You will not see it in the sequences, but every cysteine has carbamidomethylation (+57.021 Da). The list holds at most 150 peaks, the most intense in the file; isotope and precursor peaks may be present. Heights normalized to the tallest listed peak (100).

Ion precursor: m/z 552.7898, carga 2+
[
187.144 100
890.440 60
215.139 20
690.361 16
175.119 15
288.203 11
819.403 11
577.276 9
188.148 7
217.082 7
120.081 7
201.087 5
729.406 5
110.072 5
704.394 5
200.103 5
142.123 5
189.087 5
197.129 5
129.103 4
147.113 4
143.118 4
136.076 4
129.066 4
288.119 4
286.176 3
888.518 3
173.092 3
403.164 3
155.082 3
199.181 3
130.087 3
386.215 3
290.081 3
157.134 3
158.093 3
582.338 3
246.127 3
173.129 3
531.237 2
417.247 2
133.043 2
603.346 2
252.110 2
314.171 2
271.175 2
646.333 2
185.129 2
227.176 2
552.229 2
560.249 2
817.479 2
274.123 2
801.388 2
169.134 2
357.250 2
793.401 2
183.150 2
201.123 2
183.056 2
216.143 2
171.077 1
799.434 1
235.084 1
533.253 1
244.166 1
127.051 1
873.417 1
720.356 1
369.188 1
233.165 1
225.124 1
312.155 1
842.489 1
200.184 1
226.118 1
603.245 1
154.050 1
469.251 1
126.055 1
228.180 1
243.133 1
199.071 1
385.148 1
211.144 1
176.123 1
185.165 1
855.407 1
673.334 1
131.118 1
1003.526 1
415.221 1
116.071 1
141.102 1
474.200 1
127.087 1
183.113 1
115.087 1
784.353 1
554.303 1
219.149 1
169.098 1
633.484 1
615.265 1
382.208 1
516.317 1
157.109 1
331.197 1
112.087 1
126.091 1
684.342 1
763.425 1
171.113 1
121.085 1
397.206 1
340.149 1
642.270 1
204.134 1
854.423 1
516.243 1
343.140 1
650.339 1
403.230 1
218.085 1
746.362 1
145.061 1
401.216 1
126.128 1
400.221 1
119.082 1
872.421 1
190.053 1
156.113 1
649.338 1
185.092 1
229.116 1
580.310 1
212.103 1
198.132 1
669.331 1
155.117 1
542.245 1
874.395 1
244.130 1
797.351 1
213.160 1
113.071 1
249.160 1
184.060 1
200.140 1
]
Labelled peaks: {"175.119": "y1 +R", "288.203": "y2 +L", "417.247": "y3 +E", "577.276": "y4 +C", "690.361": "y5 +L", "819.403": "y6 +E", "890.440": "y7 +A", "1003.526": "y8 +I", "215.139": "b2 +TI", "286.176": "b3 +A", "415.221": "b4 +E", "157.109": "y1-H2O", "158.093": "y1-NH3", "271.175": "y2-NH3", "400.221": "y3-NH3", "560.249": "y4-NH3", "673.334": "y5-NH3", "801.388": "y6-H2O", "873.417": "y7-NH3", "197.129": "b2-H2O", "397.206": "b4-H2O", "187.144": "a2", "157.134": "internal IA-CO", "173.092": "internal AE-CO", "185.129": "internal IA", "201.087": "internal AE", "225.124": "internal EL-H2O", "243.133": "internal EL", "246.127": "internal LC-CO", "274.123": "internal LC", "290.081": "internal CE", "314.171": "internal IAE", "403.164": "internal ELC", "474.200": "internal AELC", "112.087": "imm(R-NH3)", "133.043": "imm(C(cam))", "176.123": "y1 iso1", "188.148": "a2 iso1", "198.132": "b2-H2O iso1", "216.143": "b2 iso1"}
Top candidate: TIAELCELR, probability 0.99
Calculated monoisotopic mass: 1103.5645 Da; Precursor mass error: +0.5 ppm; Explained intensity: 65%; Neutral mass: 1103.565 Da

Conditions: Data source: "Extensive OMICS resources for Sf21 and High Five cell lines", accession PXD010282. Organisms in this study: Spodoptera frugiperda and Trichoplusia ni. Experimental condition: strain: Sf21; material: cells; extract: tryptic peptides, high pH reversed-phase prefractionated; method: MaxQuant Andromeda peak list, HCD FTMS. Proteins were proteolysed with trypsin. Note that fragments of known charge are reported as if singly charged.